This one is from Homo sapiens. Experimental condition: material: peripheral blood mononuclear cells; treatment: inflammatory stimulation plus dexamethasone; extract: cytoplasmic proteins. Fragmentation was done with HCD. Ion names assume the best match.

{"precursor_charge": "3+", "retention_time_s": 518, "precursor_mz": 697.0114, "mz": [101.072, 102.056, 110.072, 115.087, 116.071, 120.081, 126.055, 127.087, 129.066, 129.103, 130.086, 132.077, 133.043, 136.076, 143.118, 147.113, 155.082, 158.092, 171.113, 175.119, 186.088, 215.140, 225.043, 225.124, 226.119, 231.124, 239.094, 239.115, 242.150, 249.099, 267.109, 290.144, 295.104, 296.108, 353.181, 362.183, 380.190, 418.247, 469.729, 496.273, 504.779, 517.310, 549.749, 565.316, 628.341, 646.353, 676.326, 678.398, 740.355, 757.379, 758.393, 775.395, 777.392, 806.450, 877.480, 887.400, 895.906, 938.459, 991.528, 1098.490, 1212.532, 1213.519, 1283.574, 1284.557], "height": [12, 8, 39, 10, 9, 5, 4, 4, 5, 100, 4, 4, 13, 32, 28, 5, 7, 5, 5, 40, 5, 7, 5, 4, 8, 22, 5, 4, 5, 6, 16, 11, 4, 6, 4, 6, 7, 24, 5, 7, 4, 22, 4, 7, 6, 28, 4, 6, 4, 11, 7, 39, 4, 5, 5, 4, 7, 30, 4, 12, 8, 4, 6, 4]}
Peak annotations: 175.119 -> y1, 110.072 -> Imm-H, 775.395 -> y6, 136.076 -> Imm-Y, 938.459 -> y7, 646.353 -> y5, 143.118 -> a2, 418.247 -> y3, 517.310 -> y4, 267.109 -> internal HE, 133.043 -> Imm-C(cam), 1098.490 -> y8, 101.072 -> Imm-Q, 757.379 -> y6-H2O, 290.144 -> y2, 1212.532 -> y9, 102.056 -> Imm-E, 895.906 -> y14++, 565.316 -> b5, 496.273 -> b9++, 1283.574 -> y10, 249.099 -> internal HE-H2O, 628.341 -> y5-H2O, 678.398 -> b6, 186.088 -> internal AN, 171.113 -> b2, 806.450 -> b7, 242.150 -> internal LQ, 877.480 -> b8, 158.092 -> y1-NH3, 469.729 -> y7++, 991.528 -> b9, 549.749 -> y8++, 887.400 -> y14-NH3++, 239.115 -> internal HE-CO
Best match: GIKHELQANC[+57.0215]YEEVKDR
Posterior probability: 99%
Molecular formula: C88H141N27O30S; Calculated monoisotopic mass: 2088.0058 Da; Intensity explained: 64%; Bond coverage: 14 of 16; Organism: Homo sapiens; Observed mass: 2088.012 Da; Order taken from the database: G1-I2, H4-E5